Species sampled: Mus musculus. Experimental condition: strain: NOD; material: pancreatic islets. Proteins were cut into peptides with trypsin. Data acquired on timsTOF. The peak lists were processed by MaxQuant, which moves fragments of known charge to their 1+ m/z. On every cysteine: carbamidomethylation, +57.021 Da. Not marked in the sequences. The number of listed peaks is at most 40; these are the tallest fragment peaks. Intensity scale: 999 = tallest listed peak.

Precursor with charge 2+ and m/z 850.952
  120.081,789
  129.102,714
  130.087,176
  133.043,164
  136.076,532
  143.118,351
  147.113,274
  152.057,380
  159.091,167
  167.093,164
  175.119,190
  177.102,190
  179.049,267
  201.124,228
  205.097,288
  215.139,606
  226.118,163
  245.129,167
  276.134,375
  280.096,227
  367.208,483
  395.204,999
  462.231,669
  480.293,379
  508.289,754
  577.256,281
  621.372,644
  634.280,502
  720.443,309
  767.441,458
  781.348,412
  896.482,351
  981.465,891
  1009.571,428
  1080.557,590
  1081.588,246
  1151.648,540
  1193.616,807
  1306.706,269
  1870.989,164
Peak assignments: 147.11 [y1] | 462.23 [y5] | 577.26 [y6] | 634.28 [y7] | 781.35 [y8] | 981.47 [y10] | 1193.62 [y12] | 1306.71 [y13] | 201.12 [b2] | 395.20 [b4] | 508.29 [b5] | 621.37 [b6] | 720.44 [b7] | 129.10 [y1-H2O] | 130.09 [y1-NH3] | 367.21 [a4] | 480.29 [a5] | 177.10 [internal FG-CO] | 205.10 [internal FG] | 120.08 [imm(F)]
Interpretation: VTGHILVSLFGN(deam)GGNSK
Confidence in the match: 0.98
Elemental formula: C75H121N21O24; Calculated mass: 1699.8893 Da; Matched intensity: 61%; Bond coverage: 10 of 16; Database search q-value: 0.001; Organism: Mus musculus; Precursor neutral mass: 1699.889 Da; Stretches of unproven order: V1-T2, G3-H4, S8-L9, G13-S16